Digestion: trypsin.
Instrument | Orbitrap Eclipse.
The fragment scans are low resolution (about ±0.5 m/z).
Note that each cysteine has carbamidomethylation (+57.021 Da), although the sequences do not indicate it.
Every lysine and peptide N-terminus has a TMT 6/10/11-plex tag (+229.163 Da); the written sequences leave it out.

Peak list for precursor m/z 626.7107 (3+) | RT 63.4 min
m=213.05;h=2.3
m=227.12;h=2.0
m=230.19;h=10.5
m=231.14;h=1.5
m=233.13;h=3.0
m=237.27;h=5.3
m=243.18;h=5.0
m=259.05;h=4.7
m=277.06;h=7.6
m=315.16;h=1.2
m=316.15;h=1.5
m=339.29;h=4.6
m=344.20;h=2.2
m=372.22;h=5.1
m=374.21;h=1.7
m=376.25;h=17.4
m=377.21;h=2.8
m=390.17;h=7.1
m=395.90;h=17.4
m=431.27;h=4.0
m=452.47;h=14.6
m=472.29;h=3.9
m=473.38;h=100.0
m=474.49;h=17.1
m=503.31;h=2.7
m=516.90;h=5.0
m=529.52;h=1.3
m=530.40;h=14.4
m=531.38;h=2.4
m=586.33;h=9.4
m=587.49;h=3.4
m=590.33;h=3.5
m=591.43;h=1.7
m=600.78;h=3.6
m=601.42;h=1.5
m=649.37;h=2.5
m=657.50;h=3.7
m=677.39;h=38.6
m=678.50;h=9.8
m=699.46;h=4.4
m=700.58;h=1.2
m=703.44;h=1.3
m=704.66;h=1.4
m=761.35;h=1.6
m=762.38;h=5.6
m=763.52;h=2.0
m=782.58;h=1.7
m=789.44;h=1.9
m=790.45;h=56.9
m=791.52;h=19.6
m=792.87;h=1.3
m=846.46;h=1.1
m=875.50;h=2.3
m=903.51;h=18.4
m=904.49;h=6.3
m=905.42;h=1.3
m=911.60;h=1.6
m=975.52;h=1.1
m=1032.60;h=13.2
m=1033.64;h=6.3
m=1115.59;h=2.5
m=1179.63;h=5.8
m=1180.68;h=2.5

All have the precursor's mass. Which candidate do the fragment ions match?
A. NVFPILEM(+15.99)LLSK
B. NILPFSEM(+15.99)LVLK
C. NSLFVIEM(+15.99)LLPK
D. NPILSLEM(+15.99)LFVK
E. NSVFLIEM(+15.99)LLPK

Which one? E, NSVFLIEM(+15.99)LLPK.

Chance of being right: 99%
Fragment ions: y2²⁺ = 237.27 | b1 = 344.20 | y1 = 376.25 | y1 13C = 377.21 | b5²⁺ = 395.90 | b2 = 431.27 | b6²⁺ = 452.47 | y2 = 473.38 | y2 13C = 474.49 | b7²⁺ = 516.90 | b3 = 530.40 | b3 13C = 531.38 | y3 = 586.33 | y3 13C = 587.49 | b8²⁺ = 590.33 | a4 = 649.37 | b4 = 677.39 | b4 13C = 678.50 | y4 = 699.46 | y4 13C = 700.58 | b5 = 790.45 | b5 13C = 791.52 | b6 = 903.51 | b6 13C = 904.49 | b7 = 1032.60 | b7 13C = 1033.64 | b8 = 1179.63 | b8 13C = 1180.68